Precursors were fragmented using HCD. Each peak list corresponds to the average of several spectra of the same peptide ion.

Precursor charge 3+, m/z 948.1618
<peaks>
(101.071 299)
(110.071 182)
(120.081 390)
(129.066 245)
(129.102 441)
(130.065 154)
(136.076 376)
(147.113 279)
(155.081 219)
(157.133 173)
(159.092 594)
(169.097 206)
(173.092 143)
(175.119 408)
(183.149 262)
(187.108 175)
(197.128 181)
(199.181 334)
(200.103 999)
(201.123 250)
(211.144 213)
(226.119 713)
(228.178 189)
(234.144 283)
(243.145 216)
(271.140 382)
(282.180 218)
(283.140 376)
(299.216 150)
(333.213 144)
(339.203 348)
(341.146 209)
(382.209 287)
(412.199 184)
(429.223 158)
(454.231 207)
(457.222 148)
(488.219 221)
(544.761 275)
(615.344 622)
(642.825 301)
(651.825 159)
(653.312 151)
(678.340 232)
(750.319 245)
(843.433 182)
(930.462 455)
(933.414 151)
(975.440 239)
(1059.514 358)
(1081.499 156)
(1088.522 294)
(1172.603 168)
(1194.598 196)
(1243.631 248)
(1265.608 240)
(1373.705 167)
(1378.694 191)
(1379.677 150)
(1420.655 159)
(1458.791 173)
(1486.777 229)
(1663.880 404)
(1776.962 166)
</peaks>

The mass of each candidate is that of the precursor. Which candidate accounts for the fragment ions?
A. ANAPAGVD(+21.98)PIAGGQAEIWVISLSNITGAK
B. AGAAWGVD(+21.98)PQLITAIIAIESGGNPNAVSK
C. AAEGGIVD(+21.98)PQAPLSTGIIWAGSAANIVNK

B
The b and y ions that match come to 1 for A, 18 for B and 3 for C.

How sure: 99%
Ions assigned: 101.07 is a_2 | 129.07 is b_2 | 129.10 is y_1-H2O | 147.11 is y_1 | 159.09 is imm. W | 200.10 is b_3 | 234.14 is y_2 | 243.15 is a_4 | 271.14 is b_4 | 283.14 is int PNA | 333.21 is y_3 | 339.20 is int PQL | 382.21 is int PNAV | 429.22 is a_5 | 457.22 is b_5 | 615.34 is y_6 | 750.32 is b_8 | 843.43 is y_9 | 930.46 is y_10 | 975.44 is b_10 | 1059.51 is y_11 | 1088.52 is b_11 | 1172.60 is y_12 | 1243.63 is y_13 | 1373.71 is b_14 | 1458.79 is a_15 | 1486.78 is b_15